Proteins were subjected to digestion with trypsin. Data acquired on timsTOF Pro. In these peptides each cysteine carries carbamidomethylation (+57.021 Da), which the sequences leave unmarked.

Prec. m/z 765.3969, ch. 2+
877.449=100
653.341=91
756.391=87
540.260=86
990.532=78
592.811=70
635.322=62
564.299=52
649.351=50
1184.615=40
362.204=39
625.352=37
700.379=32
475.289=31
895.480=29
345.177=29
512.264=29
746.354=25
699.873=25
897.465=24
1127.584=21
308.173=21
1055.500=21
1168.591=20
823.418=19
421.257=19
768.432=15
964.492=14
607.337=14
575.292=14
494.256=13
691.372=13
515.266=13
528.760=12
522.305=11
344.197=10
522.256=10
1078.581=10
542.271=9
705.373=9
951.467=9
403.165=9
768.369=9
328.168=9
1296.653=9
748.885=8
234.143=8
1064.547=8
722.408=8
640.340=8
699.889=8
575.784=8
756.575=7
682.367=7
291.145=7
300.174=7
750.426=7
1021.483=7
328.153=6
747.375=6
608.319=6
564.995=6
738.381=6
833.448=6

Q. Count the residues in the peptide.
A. The peptide is 13 residues long.

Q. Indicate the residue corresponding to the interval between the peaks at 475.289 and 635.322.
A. The gap amounts to 160.033; the matching residue is cysteine (C) with carbamidomethylation at residue mass 160.031.

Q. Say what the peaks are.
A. 234.143 -> y(2), 362.204 -> y(3), 475.289 -> y(4), 635.322 -> y(5), 877.449 -> y(7), 990.532 -> y(8), 1127.584 -> y(9), 564.299 -> y(9)++, 1184.615 -> y(10), 592.811 -> y(10)++, 649.351 -> y(11)++, 699.873 -> y(12)++, 540.260 -> b(5), 653.341 -> b(6), 895.480 -> b(8), 1055.500 -> b(9), 1168.591 -> b(10), 1296.653 -> b(11), 344.197 -> y(3)-H2O, 345.177 -> y(3)-NH3, 746.354 -> y(6)-H2O, 640.340 -> y(11)-H2O++, 691.372 -> y(12)-NH3++, 328.168 -> b(3)-H2O, 522.256 -> b(5)-H2O, 575.784 -> b(10)-H2O++, 512.264 -> a(5), 625.352 -> a(6), 756.391 -> parent-H2O++, 308.173 -> internal IGH, 403.165 -> internal IEC, 421.257 -> internal IGHL, 700.379 -> y(12)++ isotope

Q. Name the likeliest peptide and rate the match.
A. MTIGHLIECLQSK 0.99

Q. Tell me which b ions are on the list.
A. b5, b6, b8, b9, b10 and b11.

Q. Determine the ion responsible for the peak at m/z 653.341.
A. The peak at m/z 653.341 is b(6): the first 6 residues (MTIGHL), charge 1+.

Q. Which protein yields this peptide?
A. DNA-directed RNA polymerase subunit beta (EDS130_LOCUS33003, A0A815H1R2, Adineta ricciae), residues 975 to 987; number of other genes with the same peptide: 2.

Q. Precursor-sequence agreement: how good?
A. Taking 765.3944 as the calculated m/z, the error equals +3.3 ppm.